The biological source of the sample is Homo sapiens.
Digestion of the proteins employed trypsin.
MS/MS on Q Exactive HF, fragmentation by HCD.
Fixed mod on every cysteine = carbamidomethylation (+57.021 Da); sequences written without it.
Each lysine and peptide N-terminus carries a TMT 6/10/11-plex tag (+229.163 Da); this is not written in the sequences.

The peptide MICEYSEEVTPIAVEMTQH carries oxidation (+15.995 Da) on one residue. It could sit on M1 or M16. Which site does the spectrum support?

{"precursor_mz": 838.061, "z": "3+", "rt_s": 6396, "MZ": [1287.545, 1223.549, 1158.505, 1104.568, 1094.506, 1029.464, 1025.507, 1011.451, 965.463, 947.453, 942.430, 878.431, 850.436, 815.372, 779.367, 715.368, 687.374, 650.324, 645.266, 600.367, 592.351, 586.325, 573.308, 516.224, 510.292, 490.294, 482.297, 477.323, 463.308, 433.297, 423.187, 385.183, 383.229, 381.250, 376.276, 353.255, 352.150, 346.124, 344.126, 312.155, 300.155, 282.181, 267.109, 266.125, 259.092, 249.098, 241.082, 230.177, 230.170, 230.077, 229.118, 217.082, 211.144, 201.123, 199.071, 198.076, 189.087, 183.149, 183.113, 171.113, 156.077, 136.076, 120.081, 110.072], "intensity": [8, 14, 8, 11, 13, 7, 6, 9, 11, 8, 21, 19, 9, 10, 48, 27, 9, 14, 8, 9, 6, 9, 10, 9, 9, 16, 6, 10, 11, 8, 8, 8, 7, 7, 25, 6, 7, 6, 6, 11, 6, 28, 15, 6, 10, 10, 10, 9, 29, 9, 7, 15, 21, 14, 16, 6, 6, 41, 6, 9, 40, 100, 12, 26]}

Modified at M1: M(ox)ICEYSEEVTPIAVEMTQH. It is M1, and not M16, that fits b2 at 490.294, b4 at 779.367 and b5 at 942.430.

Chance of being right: 0.99
Marked peaks: imm. H 110.07; imm. Y 136.08; y1 156.08; whole tag 230.17; y2-H2O 266.13; y2-NH3 267.11; internal PIA 282.18; internal AVE 300.16; internal SEE 346.12; internal PIAV 381.25; internal TPIA 383.23; y3 385.18; b2 490.29; internal PIAVE 510.29; y4 516.22; b3-CH4SO 586.33; y5 645.27; b3 650.32; b4-CH4SO 715.37; b4 779.37; y7 815.37; b5-CH4SO 878.43; b5 942.43; b6-CH4SO 965.46; b6-H2O 1011.45; y9 1025.51; b6 1029.46; b7-CH4SO 1094.51; b7 1158.51; b8-CH4SO 1223.55; b8 1287.55